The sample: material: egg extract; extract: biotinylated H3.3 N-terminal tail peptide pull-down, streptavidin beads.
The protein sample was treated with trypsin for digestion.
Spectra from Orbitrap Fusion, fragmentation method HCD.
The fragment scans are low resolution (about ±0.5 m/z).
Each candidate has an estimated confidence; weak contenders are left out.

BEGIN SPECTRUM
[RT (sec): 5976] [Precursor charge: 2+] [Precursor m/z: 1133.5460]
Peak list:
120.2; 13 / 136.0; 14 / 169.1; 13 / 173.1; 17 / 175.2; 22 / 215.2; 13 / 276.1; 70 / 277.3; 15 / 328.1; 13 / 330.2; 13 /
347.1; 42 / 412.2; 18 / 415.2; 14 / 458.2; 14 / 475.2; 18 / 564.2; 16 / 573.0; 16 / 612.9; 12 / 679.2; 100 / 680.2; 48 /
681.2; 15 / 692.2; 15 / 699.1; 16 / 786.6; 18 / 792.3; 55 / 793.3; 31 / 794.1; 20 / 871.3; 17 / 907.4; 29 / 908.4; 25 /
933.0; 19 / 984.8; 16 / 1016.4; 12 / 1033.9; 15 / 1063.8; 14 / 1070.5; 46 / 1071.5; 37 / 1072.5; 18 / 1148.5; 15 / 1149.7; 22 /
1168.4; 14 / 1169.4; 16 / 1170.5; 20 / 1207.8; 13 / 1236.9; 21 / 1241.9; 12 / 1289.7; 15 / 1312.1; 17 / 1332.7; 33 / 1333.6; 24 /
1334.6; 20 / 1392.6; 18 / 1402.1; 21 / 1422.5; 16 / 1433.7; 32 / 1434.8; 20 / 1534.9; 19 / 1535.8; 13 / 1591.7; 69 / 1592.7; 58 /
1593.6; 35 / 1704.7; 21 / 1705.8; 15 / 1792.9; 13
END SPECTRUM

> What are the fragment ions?
136.0: immonium Y
175.2: y1
276.1: b2
330.2: b3-NH3
347.1: b3
458.2: b4-NH3
475.2: b4
564.2: y4-H2O
679.2: y5
680.2: y5 iso1
792.3: y6
793.3: y6 iso1
907.4: y7
1070.5: y8
1071.5: y8 iso1
1169.4: y9
1332.7: y10
1333.6: y10 iso1
1433.7: y11
1434.8: y11 iso1
1591.7: y13
1592.7: y13 iso1
1704.7: y14
1705.8: y14 iso1

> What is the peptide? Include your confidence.
FQAQSLGTTYVYDIPEMFR 99%

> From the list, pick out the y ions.
y1, y5, y6, y7, y8, y9, y10, y11, y13 and y14.

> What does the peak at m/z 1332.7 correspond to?
At m/z 1332.7 the ion is y10, which denotes the last 10 residues (YVYDIPEMFR), charge 1+.

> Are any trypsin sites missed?
None.

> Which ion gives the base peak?
The signal at m/z 679.2 corresponds to y5, namely the last 5 residues (PEMFR), charge 1+.